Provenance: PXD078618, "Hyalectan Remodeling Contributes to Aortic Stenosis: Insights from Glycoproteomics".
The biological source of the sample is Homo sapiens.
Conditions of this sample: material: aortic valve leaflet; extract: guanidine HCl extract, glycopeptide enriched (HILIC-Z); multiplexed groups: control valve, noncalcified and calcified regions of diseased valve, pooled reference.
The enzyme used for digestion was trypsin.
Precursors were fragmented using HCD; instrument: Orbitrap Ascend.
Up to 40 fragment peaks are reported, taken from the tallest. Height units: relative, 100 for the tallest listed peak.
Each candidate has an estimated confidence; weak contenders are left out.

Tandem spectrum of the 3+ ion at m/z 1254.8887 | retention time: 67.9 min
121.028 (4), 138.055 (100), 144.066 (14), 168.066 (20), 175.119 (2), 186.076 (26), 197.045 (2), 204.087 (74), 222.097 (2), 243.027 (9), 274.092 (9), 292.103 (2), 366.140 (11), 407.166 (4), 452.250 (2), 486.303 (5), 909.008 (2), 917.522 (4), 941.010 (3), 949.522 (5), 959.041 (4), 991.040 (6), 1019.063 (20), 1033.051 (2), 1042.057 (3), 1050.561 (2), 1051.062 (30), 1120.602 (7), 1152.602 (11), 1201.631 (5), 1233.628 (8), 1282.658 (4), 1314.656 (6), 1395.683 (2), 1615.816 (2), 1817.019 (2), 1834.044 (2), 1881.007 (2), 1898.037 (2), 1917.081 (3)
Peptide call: [+304.2071]-M[+15.9949]IENGSLSFLPTLR carrying about 1865 Da of N-glycan of unsettled composition
Reliability: good
Other candidates: nothing close
Ions assigned: HexNAc fragment oxonium 138.055, HexNAc oxonium 204.087, Y1^2 1051.062, HexNAc-H2O oxonium 186.076, HexNAc-2H2O oxonium 168.066, HexNAc fragment oxonium 144.066, HexHexNAc oxonium 366.140, b8 1152.602, Y3^2 1233.628, Y4^2 1314.656, y4 486.303, Y0^2 949.522, Y0 1898.037, Y5^2 1395.683, y1 175.119, b1 452.250